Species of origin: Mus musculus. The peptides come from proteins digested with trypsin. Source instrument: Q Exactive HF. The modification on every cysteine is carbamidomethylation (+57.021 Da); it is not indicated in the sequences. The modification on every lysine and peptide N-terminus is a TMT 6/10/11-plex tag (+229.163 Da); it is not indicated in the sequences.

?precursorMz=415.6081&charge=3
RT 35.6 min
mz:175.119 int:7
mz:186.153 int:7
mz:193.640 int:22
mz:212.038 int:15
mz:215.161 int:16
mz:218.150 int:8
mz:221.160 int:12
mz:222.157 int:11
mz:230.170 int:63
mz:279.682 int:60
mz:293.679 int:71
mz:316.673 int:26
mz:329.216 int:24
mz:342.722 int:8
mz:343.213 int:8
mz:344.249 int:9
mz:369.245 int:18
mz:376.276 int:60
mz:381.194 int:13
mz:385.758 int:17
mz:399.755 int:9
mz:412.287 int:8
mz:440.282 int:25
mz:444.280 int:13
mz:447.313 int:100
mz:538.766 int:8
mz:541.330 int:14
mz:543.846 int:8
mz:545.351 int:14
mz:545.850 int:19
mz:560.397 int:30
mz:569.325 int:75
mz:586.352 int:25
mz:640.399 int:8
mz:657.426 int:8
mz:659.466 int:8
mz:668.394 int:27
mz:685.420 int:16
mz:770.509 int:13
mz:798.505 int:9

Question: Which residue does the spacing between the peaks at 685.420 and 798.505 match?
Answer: The difference is 113.085, which corresponds to leucine or isoleucine (L/I), residue mass 113.084.

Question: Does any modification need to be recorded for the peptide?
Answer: None to report.

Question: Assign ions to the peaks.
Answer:
m/z 376.276: y1+
m/z 447.313: y2+
m/z 560.397: y3+
m/z 659.466: y4+
m/z 193.640: b1++
m/z 586.352: b3+
m/z 293.679: b3++
m/z 685.420: b4+
m/z 343.213: b4++
m/z 798.505: b5+
m/z 399.755: b5++
m/z 440.282: b2-NH3+
m/z 569.325: b3-NH3+
m/z 668.394: b4-NH3+
m/z 657.426: a4+
m/z 770.509: a5+
m/z 230.170: intact tag

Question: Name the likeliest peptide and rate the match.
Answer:
#1 RAEVLAK - high

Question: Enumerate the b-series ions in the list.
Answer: b1, b3, b4 and b5.

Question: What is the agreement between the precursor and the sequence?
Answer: The calculated m/z equals 415.6079; accordingly, the error equals +0.5 ppm.

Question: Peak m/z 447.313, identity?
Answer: m/z 447.313: y2+, the last 2 residues (AK), charge 1+.